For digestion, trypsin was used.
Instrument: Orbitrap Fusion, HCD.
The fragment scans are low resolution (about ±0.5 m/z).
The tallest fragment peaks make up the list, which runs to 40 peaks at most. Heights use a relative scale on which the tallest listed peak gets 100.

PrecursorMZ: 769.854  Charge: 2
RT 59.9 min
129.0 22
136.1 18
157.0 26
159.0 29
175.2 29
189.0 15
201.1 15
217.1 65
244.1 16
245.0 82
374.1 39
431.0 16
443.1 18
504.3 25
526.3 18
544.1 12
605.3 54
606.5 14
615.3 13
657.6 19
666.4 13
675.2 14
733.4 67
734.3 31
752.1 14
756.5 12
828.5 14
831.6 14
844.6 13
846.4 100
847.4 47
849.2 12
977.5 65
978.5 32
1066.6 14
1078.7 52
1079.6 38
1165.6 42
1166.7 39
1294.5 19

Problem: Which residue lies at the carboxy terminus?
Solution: Arginine [R].

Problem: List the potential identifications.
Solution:
1. DEESTMLQTSLER, probability 99%

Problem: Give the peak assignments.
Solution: [(175.2, "y_1"), (504.3, "y_4"), (605.3, "y_5"), (733.4, "y_6"), (846.4, "y_7"), (977.5, "y_8"), (1078.7, "y_9"), (1165.6, "y_10"), (1294.5, "y_11"), (245.0, "b_2"), (374.1, "b_3"), (157.0, "y_1-H2O"), (828.5, "y_7-H2O"), (443.1, "b_4-H2O"), (544.1, "b_5-H2O"), (675.2, "b_6-H2O"), (217.1, "a_2"), (734.3, "y_6 iso1"), (847.4, "y_7 iso1"), (978.5, "y_8 iso1"), (1079.6, "y_9 iso1")]

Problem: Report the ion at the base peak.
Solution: The ion y_7 accounts for m/z 846.4: the last 7 residues (LQTSLER), charge 1+.

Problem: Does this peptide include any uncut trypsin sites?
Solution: Zero missed sites.

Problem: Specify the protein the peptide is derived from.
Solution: FYVE and coiled-coil domain-containing protein 1 (Fyco1, Q8VDC1), residues 1037 to 1049.